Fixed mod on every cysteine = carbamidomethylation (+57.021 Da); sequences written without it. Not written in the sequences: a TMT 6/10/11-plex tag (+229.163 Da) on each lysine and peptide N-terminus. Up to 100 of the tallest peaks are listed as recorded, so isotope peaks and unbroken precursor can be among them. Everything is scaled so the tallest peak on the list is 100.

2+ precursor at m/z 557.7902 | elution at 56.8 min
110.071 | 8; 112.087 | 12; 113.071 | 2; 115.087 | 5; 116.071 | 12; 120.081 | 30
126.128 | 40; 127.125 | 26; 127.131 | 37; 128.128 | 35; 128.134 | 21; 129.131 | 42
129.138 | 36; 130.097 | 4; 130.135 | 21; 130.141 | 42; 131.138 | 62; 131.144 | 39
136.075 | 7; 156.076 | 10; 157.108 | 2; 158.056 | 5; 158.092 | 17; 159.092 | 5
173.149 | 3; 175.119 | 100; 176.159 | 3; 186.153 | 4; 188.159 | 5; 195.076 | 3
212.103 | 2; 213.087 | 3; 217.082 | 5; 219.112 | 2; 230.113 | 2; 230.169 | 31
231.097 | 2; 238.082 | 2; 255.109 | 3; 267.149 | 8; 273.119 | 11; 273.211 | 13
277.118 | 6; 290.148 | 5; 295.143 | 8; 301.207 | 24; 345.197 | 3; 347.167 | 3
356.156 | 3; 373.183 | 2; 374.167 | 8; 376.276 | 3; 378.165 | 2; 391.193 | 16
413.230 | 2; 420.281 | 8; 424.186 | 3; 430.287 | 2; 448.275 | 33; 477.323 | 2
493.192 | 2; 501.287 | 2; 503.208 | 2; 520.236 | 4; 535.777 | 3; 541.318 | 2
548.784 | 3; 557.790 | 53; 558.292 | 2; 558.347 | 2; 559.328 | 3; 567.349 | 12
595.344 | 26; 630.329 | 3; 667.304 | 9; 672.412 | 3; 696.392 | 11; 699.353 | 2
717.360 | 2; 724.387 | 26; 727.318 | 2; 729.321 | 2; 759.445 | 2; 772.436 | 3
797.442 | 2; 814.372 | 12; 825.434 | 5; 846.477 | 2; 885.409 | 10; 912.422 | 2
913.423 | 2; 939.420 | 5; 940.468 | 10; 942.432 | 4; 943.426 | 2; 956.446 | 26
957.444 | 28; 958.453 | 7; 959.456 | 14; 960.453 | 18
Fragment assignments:
y1 +R: 175.119
y2 +D: 290.148
y3 +T: 391.193
y4 +E: 520.236
y5 +F: 667.304
y6 +F: 814.372
b1 +A: 301.207
b2 +F: 448.275
b3 +F: 595.344
b4 +E: 724.387
b5 +T: 825.434
b6 +D: 940.468
y1-H2O: 157.108
y1-NH3: 158.092
y2-NH3: 273.119
y3-H2O: 373.183
y3-NH3: 374.167
y4-NH3: 503.208
a1: 273.211
a2: 420.281
a3: 567.349
a4: 696.392
a5: 797.442
precursor-H2O++: 548.784
precursor++: 557.790
int(ET-H2O): 213.087
int(TD): 217.082
int(ET): 231.097
int(FF-CO): 267.149
int(FE): 277.118
int(FF): 295.143
int(FET): 378.165
int(FFE): 424.186
int(FETD): 493.192
imm R-NH3: 112.087
imm F: 120.081
intact tag: 230.169
tag reporter: 126.128
tag reporter: 127.125
tag reporter: 127.131
tag reporter: 128.128
tag reporter: 128.134
tag reporter: 129.131
tag reporter: 129.138
tag reporter: 130.135
tag reporter: 130.141
tag reporter: 131.138
tag reporter: 131.144
precursor++ isotope: 558.292
Putative peptide: AFFETDR - high, 99%
Modifications: only the fixed ones | Error: +0.1 ppm | Explained intensity: 78% | Backbone bonds with an ion: 6 of 6 | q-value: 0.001 | Protein match: Elongation factor 1 alpha-like factor (eRF3, P91944) | Protein positions: 266-272 | Taxon: Drosophila melanogaster | Residues the ladder does not order: none

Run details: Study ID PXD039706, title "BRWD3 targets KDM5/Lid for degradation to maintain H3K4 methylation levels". Origin (species): Drosophila melanogaster. Experimental condition: material: embryos; time: 18-24 h after egg laying; extract: anti-HA immunoprecipitation; mixed conditions: BRWD3-HA IP and Oregon-R control IP, 3 replicates each. Proteins were proteolysed with trypsin. Which instrument and fragmentation? Orbitrap Fusion and HCD.